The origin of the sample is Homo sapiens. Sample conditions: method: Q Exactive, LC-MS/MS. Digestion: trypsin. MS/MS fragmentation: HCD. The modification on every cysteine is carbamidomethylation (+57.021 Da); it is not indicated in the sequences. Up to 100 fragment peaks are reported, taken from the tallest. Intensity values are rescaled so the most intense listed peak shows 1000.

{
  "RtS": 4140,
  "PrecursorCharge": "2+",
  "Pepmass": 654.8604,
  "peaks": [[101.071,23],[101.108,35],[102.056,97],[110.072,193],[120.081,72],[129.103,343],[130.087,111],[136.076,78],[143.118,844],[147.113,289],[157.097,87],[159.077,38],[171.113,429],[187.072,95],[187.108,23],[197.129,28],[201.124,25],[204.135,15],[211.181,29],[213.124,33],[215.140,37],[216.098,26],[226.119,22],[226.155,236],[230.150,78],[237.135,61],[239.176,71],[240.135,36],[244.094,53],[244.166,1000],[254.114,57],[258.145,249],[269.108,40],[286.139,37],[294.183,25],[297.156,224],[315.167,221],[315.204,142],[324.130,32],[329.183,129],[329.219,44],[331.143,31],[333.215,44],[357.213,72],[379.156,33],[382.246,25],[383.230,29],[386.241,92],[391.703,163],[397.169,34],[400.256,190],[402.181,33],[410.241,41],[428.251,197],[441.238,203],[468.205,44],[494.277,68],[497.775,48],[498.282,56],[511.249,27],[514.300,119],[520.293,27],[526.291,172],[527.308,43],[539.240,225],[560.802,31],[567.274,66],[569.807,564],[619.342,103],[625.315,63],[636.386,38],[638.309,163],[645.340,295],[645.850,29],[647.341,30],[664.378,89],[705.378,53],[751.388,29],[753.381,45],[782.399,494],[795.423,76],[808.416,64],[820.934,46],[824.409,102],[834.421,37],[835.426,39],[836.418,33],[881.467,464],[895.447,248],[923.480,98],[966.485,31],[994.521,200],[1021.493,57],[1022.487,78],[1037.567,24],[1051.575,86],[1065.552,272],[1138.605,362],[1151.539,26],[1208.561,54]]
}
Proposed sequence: AVSGIVHMQAAPK [99%]
Modifications: none
Elemental formula: C57H97N17O16S
Theoretical neutral mass: 1307.7020 Da
Explained intensity: 75%
Source protein: 11-beta-hydroxysteroid dehydrogenase 1 (HSD11B1, P28845)
Position in protein: 226-238
Organism: Homo sapiens
Explained peaks: y2 at 244.17, a2 at 143.12, y11²⁺ at 569.81, y7 at 782.40, y8 at 881.47, b2 at 171.11, y11 at 1138.61, y1-H2O at 129.10, y6 at 645.34, y1 at 147.11, b11 at 1065.55, b3 at 258.15, y2-H2O at 226.16, b4-H2O at 297.16, b4 at 315.17, y8²⁺ at 441.24, b10 at 994.52, b5 at 428.25, Imm-H at 110.07, a5 at 400.26, y10²⁺ at 526.29, y7²⁺ at 391.70, y3 at 315.20, y5 at 514.30, y1-NH3 at 130.09, y12²⁺ at 619.34, b9 at 923.48, y4 at 386.24, b7 at 664.38, y10 at 1051.58, a3 at 230.15, b8 at 795.42, internal VSGI at 357.21, internal VH at 237.14, y9²⁺ at 497.78, internal HMQA at 468.21, b5-H2O at 410.24, internal HM at 269.11, a7 at 636.39, b3-H2O at 240.14, Imm-K at 101.11, internal HMQ at 397.17, internal MQAA at 402.18, internal MQA at 331.14, y11-H2O²⁺ at 560.80, precursor-H2O²⁺ at 645.85, internal VS at 187.11, Imm-Q at 101.07